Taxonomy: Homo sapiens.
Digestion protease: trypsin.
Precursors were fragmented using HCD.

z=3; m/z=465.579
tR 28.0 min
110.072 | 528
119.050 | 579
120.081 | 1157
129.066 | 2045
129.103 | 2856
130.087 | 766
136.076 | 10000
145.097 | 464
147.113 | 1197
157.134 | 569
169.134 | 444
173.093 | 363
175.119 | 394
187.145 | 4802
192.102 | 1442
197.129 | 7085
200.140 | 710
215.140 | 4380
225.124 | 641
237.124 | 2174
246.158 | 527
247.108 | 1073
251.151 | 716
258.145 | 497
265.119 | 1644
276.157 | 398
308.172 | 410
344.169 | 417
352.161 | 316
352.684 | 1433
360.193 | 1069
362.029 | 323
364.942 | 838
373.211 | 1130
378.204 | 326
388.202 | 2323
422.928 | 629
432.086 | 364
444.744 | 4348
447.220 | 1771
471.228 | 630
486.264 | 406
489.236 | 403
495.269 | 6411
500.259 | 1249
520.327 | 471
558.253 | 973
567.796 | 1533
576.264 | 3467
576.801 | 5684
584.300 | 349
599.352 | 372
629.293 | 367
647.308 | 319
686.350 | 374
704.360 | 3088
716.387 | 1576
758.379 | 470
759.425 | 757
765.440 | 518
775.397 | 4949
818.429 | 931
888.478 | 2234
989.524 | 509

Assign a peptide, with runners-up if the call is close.
EIYTLAKEGNEK
Match probability: 99%
Other candidates: none

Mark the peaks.
Imm-Y (136.076), y9 2+ (495.269), y10 2+ (576.801), y7 (775.397), a2 (215.140), y8 2+ (444.744), y5 (576.264), y6 (704.360), y1-H2O (129.103), y7 2+ (388.202), y8 (888.478), YT-CO internal (237.124), y4 (447.220), YT internal (265.119), y10-H2O 2+ (567.796), y6 2+ (352.684), y1 (147.113), YT-H2O internal (247.108), y5-H2O (558.253), y1-NH3 (130.087), AK internal (200.140), b2-H2O (225.124), y9 (989.524), y2-H2O (258.145), y6-NH3 2+ (344.169), y9-H2O 2+ (486.264), b4-H2O (489.236), y2 (276.157), y6-H2O (686.350), a3 (378.204)

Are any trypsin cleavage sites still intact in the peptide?
Cleavage was missed after K7, for a total of 1.

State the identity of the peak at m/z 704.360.
The ion observed at m/z 704.360 is y6. It represents the last 6 residues (KEGNEK), charge 1+.